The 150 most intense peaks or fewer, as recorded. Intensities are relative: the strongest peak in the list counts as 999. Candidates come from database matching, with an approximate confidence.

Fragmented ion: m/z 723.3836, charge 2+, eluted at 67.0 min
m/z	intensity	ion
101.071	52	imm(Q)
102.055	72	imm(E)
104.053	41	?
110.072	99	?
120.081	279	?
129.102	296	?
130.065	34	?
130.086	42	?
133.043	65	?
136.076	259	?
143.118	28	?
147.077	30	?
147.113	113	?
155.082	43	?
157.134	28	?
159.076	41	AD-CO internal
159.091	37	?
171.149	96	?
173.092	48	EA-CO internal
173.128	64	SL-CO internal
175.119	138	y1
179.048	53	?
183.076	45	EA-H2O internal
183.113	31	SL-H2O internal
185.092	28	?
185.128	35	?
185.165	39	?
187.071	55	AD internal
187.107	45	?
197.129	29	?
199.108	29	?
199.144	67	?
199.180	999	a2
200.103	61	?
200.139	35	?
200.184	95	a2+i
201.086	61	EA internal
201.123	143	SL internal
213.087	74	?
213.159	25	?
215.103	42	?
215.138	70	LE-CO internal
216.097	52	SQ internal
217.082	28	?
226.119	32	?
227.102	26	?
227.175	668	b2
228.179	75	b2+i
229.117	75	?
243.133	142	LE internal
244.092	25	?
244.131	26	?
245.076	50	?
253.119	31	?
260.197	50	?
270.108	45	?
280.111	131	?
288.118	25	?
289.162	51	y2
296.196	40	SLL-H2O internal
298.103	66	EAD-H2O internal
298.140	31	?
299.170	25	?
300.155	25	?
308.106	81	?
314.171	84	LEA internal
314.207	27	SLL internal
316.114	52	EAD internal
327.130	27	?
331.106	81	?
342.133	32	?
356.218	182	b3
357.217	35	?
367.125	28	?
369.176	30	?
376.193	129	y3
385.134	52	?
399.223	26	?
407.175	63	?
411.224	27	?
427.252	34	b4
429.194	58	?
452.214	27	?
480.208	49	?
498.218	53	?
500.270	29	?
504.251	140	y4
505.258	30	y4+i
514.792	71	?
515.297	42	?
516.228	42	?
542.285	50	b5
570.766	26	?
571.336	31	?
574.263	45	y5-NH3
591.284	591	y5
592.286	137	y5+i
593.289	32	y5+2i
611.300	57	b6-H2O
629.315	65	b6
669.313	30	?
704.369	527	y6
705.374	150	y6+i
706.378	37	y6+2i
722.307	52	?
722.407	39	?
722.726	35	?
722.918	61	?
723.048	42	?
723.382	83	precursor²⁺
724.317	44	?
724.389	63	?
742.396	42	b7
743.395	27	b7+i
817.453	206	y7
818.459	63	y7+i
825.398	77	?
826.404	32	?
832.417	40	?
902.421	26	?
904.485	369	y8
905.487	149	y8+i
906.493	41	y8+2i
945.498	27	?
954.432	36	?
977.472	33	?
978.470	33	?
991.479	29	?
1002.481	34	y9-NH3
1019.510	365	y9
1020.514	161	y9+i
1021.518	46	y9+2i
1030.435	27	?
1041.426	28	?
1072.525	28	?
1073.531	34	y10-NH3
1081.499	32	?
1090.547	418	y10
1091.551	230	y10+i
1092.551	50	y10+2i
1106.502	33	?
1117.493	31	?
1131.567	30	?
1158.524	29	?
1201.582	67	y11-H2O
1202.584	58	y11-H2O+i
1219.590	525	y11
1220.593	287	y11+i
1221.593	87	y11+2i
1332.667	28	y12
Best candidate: LLEADSLLSQSNR
Match confidence: almost certain
Chemical formula: C60H104N18O23
Precursor mass error: +0.3 ppm
Share of listed intensity explained: 66%
Cleavages seen: 12 of 12
Organism: Giardia intestinalis
Measured neutral mass: 1444.753 Da
Order taken from the database: none

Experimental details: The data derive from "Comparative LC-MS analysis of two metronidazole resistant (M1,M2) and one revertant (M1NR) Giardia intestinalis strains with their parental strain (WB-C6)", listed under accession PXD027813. The specimen is from Giardia lamblia ATCC 50803. Proteomic comparison of two UV-mutagenesis-derived, in vitro selected metronidazole-resistant Giardia intestinalis lines (M1, M2) and a spontaneous sensitive revertant (M1NR) with their parental line WB-C6, to find changes underlying metronidazole resistance. Four replicates per line were grown without metronidazole; M1 was also grown with 20 µM metronidazole. Sample details: material: trophozoite cells; medium: TYI-S-33; strain: WB-C6; genotype: parental, metronidazole sensitive. Digestion was done with trypsin. Spectra were recorded on Q Exactive Plus using HCD fragmentation.